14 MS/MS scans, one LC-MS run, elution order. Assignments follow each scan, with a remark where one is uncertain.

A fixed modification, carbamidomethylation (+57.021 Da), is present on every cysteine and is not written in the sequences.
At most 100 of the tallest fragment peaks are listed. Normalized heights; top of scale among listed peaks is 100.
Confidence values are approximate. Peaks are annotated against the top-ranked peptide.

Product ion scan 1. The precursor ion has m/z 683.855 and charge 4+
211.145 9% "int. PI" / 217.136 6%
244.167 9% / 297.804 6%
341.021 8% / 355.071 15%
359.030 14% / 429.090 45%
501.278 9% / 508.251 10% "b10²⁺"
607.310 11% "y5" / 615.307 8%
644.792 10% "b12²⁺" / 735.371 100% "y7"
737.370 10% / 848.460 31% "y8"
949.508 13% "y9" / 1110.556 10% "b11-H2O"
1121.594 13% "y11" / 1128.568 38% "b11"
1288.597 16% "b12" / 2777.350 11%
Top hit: FGLSDHTIGSLCPILATTLGASMIEK
Assignment confidence: 90%
Modifications: only the fixed ones | Share of listed intensity explained: 65% | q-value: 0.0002 | Stretches of unproven order: F1-S10, P13-L15, A16-T17, G20-A21, S22-K26

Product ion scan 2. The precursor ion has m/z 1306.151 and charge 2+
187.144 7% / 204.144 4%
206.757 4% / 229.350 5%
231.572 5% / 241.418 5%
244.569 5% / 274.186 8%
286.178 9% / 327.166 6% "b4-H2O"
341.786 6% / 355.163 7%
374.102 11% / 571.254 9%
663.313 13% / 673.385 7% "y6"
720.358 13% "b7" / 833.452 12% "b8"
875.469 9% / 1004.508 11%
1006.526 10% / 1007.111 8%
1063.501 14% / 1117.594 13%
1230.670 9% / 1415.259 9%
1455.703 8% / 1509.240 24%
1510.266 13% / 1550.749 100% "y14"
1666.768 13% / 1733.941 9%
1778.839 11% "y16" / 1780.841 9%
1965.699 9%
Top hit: LSSGIDFIIDPGFSSSEWVLENAK
Assignment confidence: 60%
Could also be: anything else (confidence 40%)

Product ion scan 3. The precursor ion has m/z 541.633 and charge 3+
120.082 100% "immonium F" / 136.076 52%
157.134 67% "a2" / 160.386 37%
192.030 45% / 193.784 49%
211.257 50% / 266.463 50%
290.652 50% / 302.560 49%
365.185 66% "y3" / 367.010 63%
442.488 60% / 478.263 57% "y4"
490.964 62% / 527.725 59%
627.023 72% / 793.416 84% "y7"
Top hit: ALALFSGGLDSLLSMK
Assignment confidence: 60%
Could also be: anything else (confidence 40%)

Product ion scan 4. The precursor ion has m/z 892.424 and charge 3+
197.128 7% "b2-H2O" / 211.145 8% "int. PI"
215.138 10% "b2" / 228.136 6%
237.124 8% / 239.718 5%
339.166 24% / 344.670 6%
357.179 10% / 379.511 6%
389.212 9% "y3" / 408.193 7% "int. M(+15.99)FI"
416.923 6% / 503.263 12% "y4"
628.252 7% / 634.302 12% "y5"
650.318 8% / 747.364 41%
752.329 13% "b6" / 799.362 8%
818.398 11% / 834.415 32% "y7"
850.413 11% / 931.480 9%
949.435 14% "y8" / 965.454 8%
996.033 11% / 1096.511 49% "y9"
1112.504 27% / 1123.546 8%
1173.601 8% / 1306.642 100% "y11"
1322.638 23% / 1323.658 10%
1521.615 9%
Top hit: ITNEM(+15.99)FIQM(+15.99)TQPIFDSLMNVDR
Assignment confidence: 55%
Could also be: ITNEM(+15.99)FIQMTQPIYDSLMNVDR (confidence 35%)
Different peptides fit this precursor.

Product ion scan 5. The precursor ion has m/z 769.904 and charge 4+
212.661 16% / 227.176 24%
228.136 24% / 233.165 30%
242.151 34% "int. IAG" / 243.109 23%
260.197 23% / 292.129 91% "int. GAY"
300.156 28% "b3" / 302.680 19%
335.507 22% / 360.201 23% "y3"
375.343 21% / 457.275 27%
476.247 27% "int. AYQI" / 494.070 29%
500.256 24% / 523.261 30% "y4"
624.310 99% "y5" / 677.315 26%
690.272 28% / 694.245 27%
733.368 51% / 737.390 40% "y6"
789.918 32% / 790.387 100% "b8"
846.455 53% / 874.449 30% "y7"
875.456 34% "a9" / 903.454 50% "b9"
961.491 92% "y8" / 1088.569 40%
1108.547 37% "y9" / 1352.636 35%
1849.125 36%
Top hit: ADIAGAYQIINQQLLLNEFSHLTYANR
Assignment confidence: 90%
Modifications: none | Share of listed intensity explained: 54% | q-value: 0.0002 | Stretches of unproven order: A1-I3, A4-Q8, I10-E18, A25-R27

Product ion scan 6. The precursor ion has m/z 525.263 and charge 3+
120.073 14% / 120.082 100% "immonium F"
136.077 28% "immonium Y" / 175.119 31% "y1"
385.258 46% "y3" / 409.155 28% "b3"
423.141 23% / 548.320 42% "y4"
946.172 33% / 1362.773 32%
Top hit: M(+15.99)NFLEDLFYPLR
Assignment confidence: 90%
Modifications: oxidation on M1 | Share of listed intensity explained: 73% | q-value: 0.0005 | Stretches of unproven order: M1-F3, L4-F8, P10-L11

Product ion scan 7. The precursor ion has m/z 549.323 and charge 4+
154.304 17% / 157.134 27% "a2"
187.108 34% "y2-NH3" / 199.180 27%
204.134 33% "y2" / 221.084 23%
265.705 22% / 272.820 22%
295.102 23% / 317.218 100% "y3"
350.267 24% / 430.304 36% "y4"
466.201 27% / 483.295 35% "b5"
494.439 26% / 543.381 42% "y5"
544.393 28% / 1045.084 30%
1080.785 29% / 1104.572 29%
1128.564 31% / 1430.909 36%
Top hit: AILNALENLKDDEVLLILGK
Assignment confidence: 90%
Modifications: none | Share of listed intensity explained: 44% | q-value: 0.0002 | Stretches of unproven order: A1-A5, L6-L15, G19-K20

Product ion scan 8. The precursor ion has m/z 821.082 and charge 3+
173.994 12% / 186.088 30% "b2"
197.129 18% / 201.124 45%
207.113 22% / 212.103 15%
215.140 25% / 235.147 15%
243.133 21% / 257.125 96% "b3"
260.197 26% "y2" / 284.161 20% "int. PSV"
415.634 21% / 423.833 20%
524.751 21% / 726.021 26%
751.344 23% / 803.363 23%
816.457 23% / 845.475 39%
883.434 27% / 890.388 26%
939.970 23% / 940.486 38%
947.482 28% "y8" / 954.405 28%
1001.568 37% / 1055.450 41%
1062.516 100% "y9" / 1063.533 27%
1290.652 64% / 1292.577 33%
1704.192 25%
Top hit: NAALSLTMSPSVNLDAQELMDIK
Assignment confidence: 60%
Could also be: anything else (confidence 40%)

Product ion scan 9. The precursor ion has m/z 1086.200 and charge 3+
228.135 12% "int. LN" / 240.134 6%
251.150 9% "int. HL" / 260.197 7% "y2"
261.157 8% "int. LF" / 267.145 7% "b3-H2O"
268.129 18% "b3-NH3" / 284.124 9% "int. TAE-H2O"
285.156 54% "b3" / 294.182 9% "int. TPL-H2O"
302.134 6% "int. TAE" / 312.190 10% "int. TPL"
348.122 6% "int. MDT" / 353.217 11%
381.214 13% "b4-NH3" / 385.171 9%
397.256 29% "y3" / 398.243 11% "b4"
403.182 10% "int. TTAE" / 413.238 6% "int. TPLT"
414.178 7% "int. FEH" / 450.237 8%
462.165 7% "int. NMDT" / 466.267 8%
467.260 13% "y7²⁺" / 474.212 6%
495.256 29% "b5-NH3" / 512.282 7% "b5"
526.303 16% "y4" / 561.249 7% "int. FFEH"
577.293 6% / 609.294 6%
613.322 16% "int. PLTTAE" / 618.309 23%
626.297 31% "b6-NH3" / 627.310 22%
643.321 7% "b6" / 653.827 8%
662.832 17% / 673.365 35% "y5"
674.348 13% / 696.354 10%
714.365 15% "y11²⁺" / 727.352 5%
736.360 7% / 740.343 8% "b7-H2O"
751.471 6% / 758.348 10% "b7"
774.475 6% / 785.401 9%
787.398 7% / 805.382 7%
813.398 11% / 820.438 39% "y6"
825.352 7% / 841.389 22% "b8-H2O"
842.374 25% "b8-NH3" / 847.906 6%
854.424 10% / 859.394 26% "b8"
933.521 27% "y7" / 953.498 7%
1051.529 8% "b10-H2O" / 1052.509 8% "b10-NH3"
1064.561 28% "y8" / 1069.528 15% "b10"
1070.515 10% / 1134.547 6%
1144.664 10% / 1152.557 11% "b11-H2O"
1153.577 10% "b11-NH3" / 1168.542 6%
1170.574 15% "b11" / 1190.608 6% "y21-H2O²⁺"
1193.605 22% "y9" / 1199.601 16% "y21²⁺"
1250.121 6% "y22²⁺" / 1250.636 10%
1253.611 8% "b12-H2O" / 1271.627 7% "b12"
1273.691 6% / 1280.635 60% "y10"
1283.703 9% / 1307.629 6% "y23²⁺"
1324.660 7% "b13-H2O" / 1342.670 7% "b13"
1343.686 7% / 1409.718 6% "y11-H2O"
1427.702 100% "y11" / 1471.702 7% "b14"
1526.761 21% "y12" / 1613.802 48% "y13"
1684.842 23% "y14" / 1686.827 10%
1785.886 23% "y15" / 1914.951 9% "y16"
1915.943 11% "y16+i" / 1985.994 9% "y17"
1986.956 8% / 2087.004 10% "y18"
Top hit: QGVLNMDTPLTTAETASVFSEMLFFEHLK
Assignment confidence: 99%
Modifications: none | Share of listed intensity explained: 77% | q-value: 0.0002 | Stretches of unproven order: Q1-V3, P9-L10, L28-K29

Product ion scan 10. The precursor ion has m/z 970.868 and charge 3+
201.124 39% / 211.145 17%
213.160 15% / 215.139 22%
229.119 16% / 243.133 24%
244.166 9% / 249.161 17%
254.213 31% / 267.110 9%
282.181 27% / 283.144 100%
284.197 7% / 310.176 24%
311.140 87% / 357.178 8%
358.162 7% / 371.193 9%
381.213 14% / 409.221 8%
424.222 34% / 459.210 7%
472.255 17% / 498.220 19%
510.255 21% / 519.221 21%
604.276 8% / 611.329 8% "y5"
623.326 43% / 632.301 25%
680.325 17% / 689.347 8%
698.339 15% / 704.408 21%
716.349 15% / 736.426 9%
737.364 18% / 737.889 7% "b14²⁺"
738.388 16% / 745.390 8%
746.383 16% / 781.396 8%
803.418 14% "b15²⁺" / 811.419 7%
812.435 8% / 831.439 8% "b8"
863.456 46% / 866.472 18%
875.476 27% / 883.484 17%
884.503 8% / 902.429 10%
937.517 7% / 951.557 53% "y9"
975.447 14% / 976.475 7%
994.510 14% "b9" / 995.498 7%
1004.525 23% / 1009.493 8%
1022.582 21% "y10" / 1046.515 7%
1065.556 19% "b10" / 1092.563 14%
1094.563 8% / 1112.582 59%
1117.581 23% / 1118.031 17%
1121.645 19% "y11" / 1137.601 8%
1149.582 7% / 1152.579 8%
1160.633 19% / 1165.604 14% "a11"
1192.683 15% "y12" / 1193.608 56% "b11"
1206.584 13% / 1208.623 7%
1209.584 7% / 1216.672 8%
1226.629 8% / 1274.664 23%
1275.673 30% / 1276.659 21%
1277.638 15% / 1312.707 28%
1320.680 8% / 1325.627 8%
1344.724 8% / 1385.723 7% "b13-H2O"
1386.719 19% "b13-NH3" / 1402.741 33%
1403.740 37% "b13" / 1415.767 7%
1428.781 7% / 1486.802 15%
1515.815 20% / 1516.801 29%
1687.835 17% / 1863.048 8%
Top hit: RGQATVFAYAQPIAMLAVAGGIIYLSTK
Assignment confidence: 90%
Modifications: none | Share of listed intensity explained: 17% | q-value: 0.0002 | Stretches of unproven order: R1-A8, P12-I13, G20-I23, Y24-K28

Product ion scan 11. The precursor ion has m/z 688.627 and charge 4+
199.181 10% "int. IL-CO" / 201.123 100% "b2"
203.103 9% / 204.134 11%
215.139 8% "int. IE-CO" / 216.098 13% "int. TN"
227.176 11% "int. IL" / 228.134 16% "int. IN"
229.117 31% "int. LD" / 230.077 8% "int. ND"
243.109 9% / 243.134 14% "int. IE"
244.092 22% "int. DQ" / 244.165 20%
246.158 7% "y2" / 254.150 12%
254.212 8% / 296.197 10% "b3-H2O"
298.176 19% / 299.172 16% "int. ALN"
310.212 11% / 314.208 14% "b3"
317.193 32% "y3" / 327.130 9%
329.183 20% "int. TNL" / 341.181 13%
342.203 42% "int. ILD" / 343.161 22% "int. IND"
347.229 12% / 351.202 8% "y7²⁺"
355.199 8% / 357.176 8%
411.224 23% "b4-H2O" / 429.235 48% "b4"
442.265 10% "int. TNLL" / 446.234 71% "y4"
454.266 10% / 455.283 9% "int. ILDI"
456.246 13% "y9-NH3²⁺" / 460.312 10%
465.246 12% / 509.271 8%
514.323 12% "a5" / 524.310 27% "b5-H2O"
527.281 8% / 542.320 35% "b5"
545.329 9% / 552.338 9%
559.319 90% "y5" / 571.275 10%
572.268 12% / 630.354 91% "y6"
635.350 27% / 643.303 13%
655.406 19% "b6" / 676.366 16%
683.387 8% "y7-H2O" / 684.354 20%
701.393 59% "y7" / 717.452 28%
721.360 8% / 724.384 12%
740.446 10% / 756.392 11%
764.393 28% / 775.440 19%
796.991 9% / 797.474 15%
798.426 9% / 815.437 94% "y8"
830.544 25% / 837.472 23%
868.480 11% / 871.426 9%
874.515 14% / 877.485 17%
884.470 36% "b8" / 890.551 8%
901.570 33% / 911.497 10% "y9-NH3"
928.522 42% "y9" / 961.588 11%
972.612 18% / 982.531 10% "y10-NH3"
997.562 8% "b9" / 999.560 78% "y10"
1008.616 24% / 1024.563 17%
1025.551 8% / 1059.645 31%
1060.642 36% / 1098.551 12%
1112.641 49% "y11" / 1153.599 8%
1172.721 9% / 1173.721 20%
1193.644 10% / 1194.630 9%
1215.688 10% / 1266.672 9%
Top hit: SILDIINDIADQTNLLALNAAIEAAR
Assignment confidence: 99%
Modifications: none | Share of listed intensity explained: 60% | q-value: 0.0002 | Stretches of unproven order: S1-I2, N7-D8, A10-L15, A25-R26
Further peaks fit a co-eluting peptide: TTLSAAISAVLSLK, charge 2, m/z 687.91; its peaks: 203.103 (b2); 347.229 (y3); 460.312 (y4); 717.452 (y7); 901.570 (y9); 972.612 (y10); 1059.645 (y11); 1172.721 (y12)

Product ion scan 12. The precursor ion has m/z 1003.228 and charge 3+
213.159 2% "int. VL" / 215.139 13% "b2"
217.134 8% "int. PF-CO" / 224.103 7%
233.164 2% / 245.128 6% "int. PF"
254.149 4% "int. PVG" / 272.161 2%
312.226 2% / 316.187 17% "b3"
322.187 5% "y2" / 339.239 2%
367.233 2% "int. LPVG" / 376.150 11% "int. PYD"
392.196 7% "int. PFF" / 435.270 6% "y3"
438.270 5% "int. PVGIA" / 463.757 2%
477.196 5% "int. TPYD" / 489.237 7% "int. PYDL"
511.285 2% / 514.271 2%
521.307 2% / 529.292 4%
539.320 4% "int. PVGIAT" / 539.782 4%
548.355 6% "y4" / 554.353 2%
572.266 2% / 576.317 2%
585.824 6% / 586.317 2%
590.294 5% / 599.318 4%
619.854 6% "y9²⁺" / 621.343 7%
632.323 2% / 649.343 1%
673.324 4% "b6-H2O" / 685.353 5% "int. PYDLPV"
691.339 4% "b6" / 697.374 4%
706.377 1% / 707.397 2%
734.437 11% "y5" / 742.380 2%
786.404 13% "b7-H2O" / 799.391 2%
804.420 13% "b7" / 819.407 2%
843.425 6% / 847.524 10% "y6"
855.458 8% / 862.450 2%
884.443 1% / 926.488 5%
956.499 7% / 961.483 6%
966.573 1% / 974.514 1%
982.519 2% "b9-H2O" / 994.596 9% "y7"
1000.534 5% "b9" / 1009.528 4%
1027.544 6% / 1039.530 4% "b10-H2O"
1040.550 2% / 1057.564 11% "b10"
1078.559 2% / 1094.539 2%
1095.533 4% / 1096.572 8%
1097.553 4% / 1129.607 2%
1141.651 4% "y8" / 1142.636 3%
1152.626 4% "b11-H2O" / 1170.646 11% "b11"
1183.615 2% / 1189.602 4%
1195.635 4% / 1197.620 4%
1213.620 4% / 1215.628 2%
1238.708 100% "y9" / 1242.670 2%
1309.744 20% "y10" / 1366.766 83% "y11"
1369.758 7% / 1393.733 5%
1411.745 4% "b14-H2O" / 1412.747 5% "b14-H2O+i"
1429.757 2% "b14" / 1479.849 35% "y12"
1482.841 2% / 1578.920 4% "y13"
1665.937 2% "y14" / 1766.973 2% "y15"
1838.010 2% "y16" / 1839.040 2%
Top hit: TITPYDLPVGIATSVLGAPFFLWLLFR
Assignment confidence: 99%
Modifications: none | Share of listed intensity explained: 73% | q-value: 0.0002 | Stretches of unproven order: T1-I2, P4-D6, P8-V9, F26-R27

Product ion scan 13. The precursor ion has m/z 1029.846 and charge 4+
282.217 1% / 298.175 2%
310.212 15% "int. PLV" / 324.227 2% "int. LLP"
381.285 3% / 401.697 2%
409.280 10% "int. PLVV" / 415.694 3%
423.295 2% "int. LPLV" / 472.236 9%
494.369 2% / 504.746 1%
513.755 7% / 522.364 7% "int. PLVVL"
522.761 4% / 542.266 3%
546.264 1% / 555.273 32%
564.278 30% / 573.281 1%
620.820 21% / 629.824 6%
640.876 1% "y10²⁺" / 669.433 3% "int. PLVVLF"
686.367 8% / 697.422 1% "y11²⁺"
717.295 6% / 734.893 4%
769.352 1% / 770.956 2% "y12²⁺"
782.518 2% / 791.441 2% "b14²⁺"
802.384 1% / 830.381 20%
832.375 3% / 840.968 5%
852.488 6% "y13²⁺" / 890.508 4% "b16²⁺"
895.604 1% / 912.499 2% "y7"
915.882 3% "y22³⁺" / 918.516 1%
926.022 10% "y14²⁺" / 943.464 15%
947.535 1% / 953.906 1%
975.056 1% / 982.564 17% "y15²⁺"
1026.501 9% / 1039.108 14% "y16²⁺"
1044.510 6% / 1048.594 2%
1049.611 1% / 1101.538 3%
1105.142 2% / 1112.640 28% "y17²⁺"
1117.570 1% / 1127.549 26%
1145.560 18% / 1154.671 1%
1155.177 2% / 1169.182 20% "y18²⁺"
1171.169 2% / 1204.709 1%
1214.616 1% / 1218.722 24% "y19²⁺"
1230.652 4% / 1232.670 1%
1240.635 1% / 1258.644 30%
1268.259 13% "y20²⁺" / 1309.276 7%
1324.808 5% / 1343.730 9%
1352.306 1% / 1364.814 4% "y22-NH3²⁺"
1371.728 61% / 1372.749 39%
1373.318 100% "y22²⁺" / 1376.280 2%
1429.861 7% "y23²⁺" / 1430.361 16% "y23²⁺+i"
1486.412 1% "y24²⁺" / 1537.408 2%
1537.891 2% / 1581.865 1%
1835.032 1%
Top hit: (+42.01)-MGQTKEIITTLLPLVVLFLIFYFLIVRPQRQQQK
Assignment confidence: 70%
Could also be: MGQTK(+42.01)EIITTLLPLVVLFLIFYFLIVRPQRQQQK (confidence 15%); M(+15.99)GQIRDILTTLLPLVVLFLIFYFLIVRPQRQQQK (confidence 5%)

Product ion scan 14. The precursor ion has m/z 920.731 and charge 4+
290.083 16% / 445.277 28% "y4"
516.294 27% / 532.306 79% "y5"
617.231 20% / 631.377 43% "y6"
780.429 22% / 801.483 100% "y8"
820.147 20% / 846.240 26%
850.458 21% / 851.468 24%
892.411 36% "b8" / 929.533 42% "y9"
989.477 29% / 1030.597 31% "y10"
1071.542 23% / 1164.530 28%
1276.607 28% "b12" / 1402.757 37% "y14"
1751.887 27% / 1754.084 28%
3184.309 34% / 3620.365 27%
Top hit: FSDSNDILVGDLVFAIGNPFGVGESVTQGIVSALNK
Assignment confidence: 90%
Modifications: none | Share of listed intensity explained: 53% | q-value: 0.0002 | Stretches of unproven order: F1-L8, V9-L12, V13-V22, G23-V26, G29-I30, A33-K36

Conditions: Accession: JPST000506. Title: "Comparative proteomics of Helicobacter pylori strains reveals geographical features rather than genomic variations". Conditions of this sample: organism: Helicobacter pylori. Cleavage enzyme: trypsin.